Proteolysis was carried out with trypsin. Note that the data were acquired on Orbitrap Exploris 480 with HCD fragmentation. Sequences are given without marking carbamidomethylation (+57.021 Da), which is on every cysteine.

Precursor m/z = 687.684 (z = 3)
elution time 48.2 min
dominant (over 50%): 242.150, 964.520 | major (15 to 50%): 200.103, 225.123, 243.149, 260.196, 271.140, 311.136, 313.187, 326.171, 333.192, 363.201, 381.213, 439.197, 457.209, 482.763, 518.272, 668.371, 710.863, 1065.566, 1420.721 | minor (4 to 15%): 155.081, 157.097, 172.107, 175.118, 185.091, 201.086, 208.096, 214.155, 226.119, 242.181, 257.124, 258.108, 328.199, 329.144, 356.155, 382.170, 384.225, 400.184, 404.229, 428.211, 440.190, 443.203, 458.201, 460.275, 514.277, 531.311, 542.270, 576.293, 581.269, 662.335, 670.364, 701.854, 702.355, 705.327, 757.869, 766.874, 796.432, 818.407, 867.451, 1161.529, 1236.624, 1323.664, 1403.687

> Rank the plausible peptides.
1. LQAAGAEPSGNTPAQHAAEIK (99%)

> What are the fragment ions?
y2+ 260.196
y4+ 460.275
y5+ 531.311
y6+ 668.371
y7+ 796.432
y9+ 964.520
y9++ 482.763
y10+ 1065.566
y12+ 1236.624
y13+ 1323.664
y13++ 662.335
y14+ 1420.721
y14++ 710.863
b2+ 242.150
b3+ 313.187
b4+ 384.225
y14-NH3+ 1403.687
y14-H2O++ 701.854
y14-NH3++ 702.355
y15-NH3++ 766.874
b2-NH3+ 225.123
a2+ 214.155
int(PS-CO) 157.097
int(QA-CO) 172.107
int(PS) 185.091
int(QA) 200.103
int(AE) 201.086
int(GAE) 258.108
int(QAA) 271.140
int(AGAE) 329.144
int(PSGN) 356.155